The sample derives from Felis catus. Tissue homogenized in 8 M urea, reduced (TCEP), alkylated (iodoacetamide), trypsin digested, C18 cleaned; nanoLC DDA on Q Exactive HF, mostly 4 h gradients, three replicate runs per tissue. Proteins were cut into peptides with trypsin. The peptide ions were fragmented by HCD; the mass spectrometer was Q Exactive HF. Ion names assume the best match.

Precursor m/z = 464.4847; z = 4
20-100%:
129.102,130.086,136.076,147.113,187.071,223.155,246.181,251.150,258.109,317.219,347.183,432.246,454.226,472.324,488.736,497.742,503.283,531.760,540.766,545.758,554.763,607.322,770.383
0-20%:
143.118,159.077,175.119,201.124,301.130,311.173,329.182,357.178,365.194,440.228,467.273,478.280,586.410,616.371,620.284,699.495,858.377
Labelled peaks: y5 at 503.283, b9 2+ at 554.763, b9-H2O 2+ at 545.758, int. ADA at 258.109, b2 at 251.150, y1 at 147.113, a2 at 223.155, b8-H2O 2+ at 488.736, b7 2+ at 454.226, b8 2+ at 497.742, b6 at 770.383, int. AD at 187.071, y1-H2O at 129.102, y3 at 317.219, y2 at 246.181, y4 at 432.246, y1-NH3 at 130.086, imm(Y) at 136.076, b5 at 607.322, b3-H2O at 347.183, int. NLE at 357.178, b10 2+ at 620.284, int. AD-CO at 159.077, int. YH at 301.130, y6 at 616.371, b3 at 365.194, b4 at 478.280
Interpretation: HLNLEYHSNMIADAVK, 0.99
Mods: none
Chemical formula: C81H127N23O25S
Calculated monoisotopic mass: 1853.9094 Da
Mass error: +0.1 ppm
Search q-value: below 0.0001
Protein match: Isocitrate dehydrogenase [NAD] subunit, mitochondrial (IDH3B, A0ABI7Z059)
Protein's organism: Felis catus
Measured neutral mass: 1853.910 Da